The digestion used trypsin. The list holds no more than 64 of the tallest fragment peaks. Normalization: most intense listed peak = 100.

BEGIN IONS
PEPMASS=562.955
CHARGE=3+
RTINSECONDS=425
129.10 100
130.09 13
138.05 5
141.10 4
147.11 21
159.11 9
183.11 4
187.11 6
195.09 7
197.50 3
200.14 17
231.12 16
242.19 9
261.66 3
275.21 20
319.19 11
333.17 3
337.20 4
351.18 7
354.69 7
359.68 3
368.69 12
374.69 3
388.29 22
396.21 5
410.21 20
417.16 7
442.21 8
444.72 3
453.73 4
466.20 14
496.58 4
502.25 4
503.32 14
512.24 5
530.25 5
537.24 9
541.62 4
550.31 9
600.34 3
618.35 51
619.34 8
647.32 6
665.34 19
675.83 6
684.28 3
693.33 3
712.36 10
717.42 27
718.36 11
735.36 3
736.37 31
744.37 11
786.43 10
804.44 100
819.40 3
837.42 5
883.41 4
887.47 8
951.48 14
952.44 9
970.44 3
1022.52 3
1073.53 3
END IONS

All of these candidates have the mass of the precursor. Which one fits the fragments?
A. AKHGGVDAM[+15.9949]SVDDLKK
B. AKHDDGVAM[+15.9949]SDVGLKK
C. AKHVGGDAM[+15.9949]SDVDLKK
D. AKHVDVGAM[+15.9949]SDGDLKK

A, that is, AKHGGVDAM[+15.9949]SVDDLKK.

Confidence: 99%
Fragment matches: 129.10 is y1-18, 130.09 is y1-17, 147.11 is y1, 159.11 is int. SV-28, 183.11 is b2-17, 187.11 is int. SV, 195.09 is int. HG, 200.14 is b2, 242.19 is int. LK, 275.21 is y2, 319.19 is b3-18, 333.17 is b7^2, 337.20 is b3, 351.18 is int. HGGV, 359.68 is b8-18^2, 368.69 is b8^2, 388.29 is y3, 417.16 is int. SVDD, 442.21 is b9^2, 496.58 is y14^3, 503.32 is y4, 541.62 is parent-64^3, 550.31 is b6, 600.34 is y5-18, 618.35 is y5, 647.32 is y12^2, 665.34 is b7, 675.83 is y13^2, 712.36 is y14-64^2, 717.42 is y6, 718.36 is b8-18, 735.36 is y14-18^2, 736.37 is b8, 744.37 is y14^2, 786.43 is y7-18, 804.44 is y7, 883.41 is b9, 951.48 is y8, 952.44 is b10-18, 970.44 is b10, 1022.52 is y9